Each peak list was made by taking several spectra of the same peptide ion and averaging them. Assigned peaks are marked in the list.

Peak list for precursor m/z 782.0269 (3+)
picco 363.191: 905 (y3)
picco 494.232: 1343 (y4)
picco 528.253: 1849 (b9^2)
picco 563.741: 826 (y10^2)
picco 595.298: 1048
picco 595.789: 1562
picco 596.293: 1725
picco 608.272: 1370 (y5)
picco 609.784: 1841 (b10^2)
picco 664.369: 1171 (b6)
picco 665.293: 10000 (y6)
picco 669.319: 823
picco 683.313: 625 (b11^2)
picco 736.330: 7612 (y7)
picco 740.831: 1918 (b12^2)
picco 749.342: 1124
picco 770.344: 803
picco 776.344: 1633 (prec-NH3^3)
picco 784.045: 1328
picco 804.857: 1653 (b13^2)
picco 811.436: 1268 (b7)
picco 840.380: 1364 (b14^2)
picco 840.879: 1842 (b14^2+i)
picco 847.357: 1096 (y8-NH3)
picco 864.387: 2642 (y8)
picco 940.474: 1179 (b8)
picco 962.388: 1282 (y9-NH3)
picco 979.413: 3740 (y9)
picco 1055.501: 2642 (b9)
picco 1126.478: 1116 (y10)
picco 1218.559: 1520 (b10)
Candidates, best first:
1. VSLHNLFEDYFDQAGNMTSR	high
Intensity explained: 86%
Cleavages seen: 12 of 19

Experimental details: The analysed material came from Zea mays. Fragmentation type: CID.